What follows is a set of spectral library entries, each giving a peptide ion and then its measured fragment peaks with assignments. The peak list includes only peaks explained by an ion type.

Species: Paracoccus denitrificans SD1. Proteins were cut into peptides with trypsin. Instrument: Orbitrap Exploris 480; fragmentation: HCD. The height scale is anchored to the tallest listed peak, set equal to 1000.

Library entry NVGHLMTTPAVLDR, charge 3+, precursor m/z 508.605
110.071;230 "H immonium",
175.119;609 "y1",
186.124;301 "a2",
308.172;155 "internal-GHL",
335.697;805 "y6²⁺",
403.231;302 "y3",
408.198;179 "b4",
502.298;484 "y4",
521.284;167 "b5",
573.335;561 "y5",
652.322;146 "b6",
670.388;1000 "y6",
735.362;186 "b7-H2O",
836.406;131 "b8-H2O",
854.414;83 "b8"
Match confidence: near certain, 99%

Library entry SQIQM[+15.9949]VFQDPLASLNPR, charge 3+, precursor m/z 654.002
175.119;125 "y1",
183.149;251 "internal-PL-CO",
211.144;139 "internal-PL",
213.087;38 "internal-DP",
216.098;437 "b2",
219.116;32 "internal-M[+15.9949]V-CO",
242.149;38 "internal-QI",
244.092;221 "internal-QD",
247.110;45 "internal-M[+15.9949]V",
255.145;139 "y2-NH3",
272.172;161 "y2",
276.102;49 "internal-QM[+15.9949]",
276.134;98 "internal-FQ",
282.181;42 "internal-PLA",
326.170;40 "internal-DPL",
329.183;129 "b3",
369.188;31 "y3-NH3",
375.169;40 "internal-QM[+15.9949]V",
386.213;127 "y3",
391.163;168 "internal-FQD",
434.255;283 "y8²⁺",
457.239;49 "b4",
499.298;168 "y4",
540.279;30 "b5-CH4SO",
586.332;617 "y5",
587.251;32 "b5-NH3",
604.276;245 "b5",
639.353;141 "y6-H2O",
657.367;1000 "y6",
675.347;97 "a6",
703.343;327 "b6",
770.456;221 "y7",
850.407;84 "b7",
867.505;923 "y8",
982.531;253 "y9",
1093.508;139 "b9",
1110.581;84 "y10"
Match confidence: near certain, 99%

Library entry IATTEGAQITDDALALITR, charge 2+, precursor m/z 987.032
175.119;109 "y1",
185.092;86 "internal-TT-H2O",
185.128;174 "b2",
203.102;45 "internal-TT",
231.097;60 "internal-TE",
257.124;54 "internal-GAQ",
268.166;52 "b3-H2O",
276.166;188 "y2",
286.176;80 "b3",
288.118;50 "internal-TEG",
359.157;53 "internal-TEGA",
369.214;120 "b4-H2O",
370.209;39 "internal-GAQI",
386.169;41 "internal-EGAQ",
389.251;200 "y3",
403.182;77 "internal-ATTE",
498.256;96 "b5-H2O",
502.336;153 "y4",
516.265;54 "b5",
555.277;74 "b6-H2O",
573.287;39 "b6",
573.369;193 "y5",
626.313;80 "b7-H2O",
644.326;56 "b7",
686.452;90 "y6",
754.371;104 "b8-H2O",
757.491;180 "y7",
772.385;149 "b8",
872.523;164 "y8",
885.466;73 "b9",
978.527;55 "parent-NH3²⁺",
1088.594;1000 "y10",
1201.680;641 "y11",
1311.727;50 "y12-H2O",
1312.714;158 "y12-NH3",
1329.737;430 "y12",
1400.776;196 "y13",
1440.782;48 "y14-NH3",
1457.797;604 "y14",
1568.821;40 "y15-H2O",
1586.843;166 "y15",
1687.882;62 "y16"
Match confidence: near certain, 99%

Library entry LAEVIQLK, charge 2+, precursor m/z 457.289
72.081;75 "V immonium",
84.045;31 "E-H2O immonium",
86.097;1000 "L/I immonium",
101.071;21 "Q immonium",
102.055;48 "E immonium",
129.103;23 "y1-H2O",
130.086;15 "y1-NH3",
147.113;31 "y1",
157.134;376 "a2",
173.092;18 "internal-AE-CO",
185.128;263 "b2",
185.164;21 "internal-VI-CO",
201.087;30 "internal-AE",
201.124;18 "internal-EV-CO",
213.160;13 "internal-VI",
229.118;31 "internal-EV",
242.150;64 "internal-IQ",
260.197;63 "y2",
300.155;42 "internal-AEV",
314.171;42 "b3",
324.192;17 "internal-EVI-H2O",
341.217;31 "internal-VIQ",
342.203;15 "internal-EVI",
370.246;27 "y3-H2O",
371.229;40 "y3-NH3",
388.255;75 "y3",
413.241;23 "b4",
470.261;29 "internal-EVIQ",
501.341;90 "y4",
600.407;89 "y5",
711.443;30 "y6-H2O",
729.450;197 "y6",
800.485;136 "y7"
Match confidence: near certain, 99%

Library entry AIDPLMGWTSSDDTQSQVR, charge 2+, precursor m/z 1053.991
157.133;68 "a2",
159.092;32 "W immonium",
175.119;73 "y1",
183.149;136 "internal-PL-CO",
185.129;33 "b2",
211.144;182 "internal-PL",
213.087;42 "internal-DP",
274.186;32 "y2",
300.156;91 "b3",
326.171;169 "internal-IDP",
342.184;94 "internal-PLM",
397.208;141 "b4",
399.206;35 "internal-PLMG",
402.246;34 "y3",
457.211;55 "internal-DPLM",
482.297;133 "a5",
489.277;63 "y4",
510.292;152 "b5",
617.335;34 "y5",
641.333;143 "b6",
686.333;29 "internal-PLMGWT",
698.355;81 "b7",
718.384;168 "y6",
833.413;122 "y7",
884.433;87 "b8",
895.417;64 "y16-H2O²⁺",
904.417;362 "y16²⁺",
948.440;62 "y8",
985.479;34 "b9",
1035.473;154 "y9",
1122.503;378 "y10",
1205.536;34 "y11-H2O",
1223.549;666 "y11",
1409.631;275 "y12",
1448.632;54 "y13-H2O",
1466.651;1000 "y13",
1597.694;343 "y14",
1710.783;48 "y15",
1807.824;72 "y16"
Match confidence: near certain, 99%